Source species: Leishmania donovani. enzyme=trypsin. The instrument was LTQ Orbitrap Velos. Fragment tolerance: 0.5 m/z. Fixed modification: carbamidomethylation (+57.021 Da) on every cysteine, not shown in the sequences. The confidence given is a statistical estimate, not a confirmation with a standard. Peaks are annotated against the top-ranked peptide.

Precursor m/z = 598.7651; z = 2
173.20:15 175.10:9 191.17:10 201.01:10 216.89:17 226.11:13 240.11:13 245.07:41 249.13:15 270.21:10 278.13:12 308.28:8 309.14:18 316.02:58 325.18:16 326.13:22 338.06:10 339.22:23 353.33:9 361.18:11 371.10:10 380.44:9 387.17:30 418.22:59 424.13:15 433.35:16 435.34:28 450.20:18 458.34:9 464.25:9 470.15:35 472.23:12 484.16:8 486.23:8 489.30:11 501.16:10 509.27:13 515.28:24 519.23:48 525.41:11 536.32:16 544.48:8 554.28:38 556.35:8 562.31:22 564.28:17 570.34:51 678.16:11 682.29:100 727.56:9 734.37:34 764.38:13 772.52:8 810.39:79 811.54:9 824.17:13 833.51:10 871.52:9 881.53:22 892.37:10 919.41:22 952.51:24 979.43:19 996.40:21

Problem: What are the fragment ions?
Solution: 175.10: y1, 361.18: y3, 418.22: y4, 519.23: y5, 682.29: y6, 810.39: y7, 881.53: y8, 952.51: y9, 245.07: b2, 316.02: b3, 387.17: b4, 515.28: b5, 811.54: y7 isotope

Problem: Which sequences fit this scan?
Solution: DEAAQYTGGER
Certainty: 99%